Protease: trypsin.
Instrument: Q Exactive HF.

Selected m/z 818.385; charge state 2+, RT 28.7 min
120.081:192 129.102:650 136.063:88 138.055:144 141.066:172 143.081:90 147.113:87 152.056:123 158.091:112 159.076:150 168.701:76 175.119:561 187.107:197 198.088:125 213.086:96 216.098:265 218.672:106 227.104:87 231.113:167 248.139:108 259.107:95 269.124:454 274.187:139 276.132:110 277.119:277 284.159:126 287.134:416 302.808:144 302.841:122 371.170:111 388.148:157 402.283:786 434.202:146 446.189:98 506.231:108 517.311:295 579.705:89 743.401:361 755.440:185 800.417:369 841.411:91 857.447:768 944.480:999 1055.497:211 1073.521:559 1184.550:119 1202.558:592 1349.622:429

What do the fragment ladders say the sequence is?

At charge 2+, a precursor m/z of 818.385 gives a neutral mass of 1634.755 Da.

The y ladder begins at 19.018 (water plus a proton) and is read from the C-terminus:
y1 175.119: +156.101 = R
y2 274.187: +99.068 = V
y3 402.283: +128.096 = K
y4 517.311: +115.028 = D
y6 743.401: +226.090 = a gap that could be E + P
y7 800.417: +57.016 = G
y8 857.447: +57.030 = G
y9 944.480: +87.033 = S
y10 1073.521: +129.041 = E
y11 1202.558: +129.037 = E
y12 1349.622: +147.064 = F
The last y ion falls 286.14 short of MH+, which corresponds to an unassigned stretch

From the N-terminus, the b series, with one proton (1.007) as its origin:
b2 159.076: +158.069 = a gap that could be A + S, or G + T
b3 287.134: +128.058 = Q
b4 434.202: +147.068 = F

So far the sequence reads {158.069}QFEESGG{226.090}DKVR, with masses in place of the unread parts.

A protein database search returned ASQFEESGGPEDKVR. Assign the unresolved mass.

158.069 Da is AS, whose residues add up to 158.069.
226.090 Da is PE, whose residues add up to 226.095.
Total: 1634.754 Da calculated, 1634.755 Da from the precursor.

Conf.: high, 99%
Fragment assignments: 944.48 y9+, 402.28 y3+, 857.45 y8+, 1202.56 y11+, 175.12 y1+, 1073.52 y10+, 269.12 b3-H2O+, 1349.62 y12+, 287.13 b3+, 800.42 y7+, 743.40 y6+, 517.31 y4+, 277.12 internal-FE, 216.10 internal-SQ, 120.08 imm F, 141.07 b2-H2O+, 159.08 b2+, 434.20 b4+, 274.19 y2+, 198.09 internal-SQ-H2O, 1184.55 y11-H2O+, 158.09 y1-NH3+, 276.13 internal-QF, 248.14 internal-QF-CO, 259.11 internal-FE-H2O, 227.10 internal-PE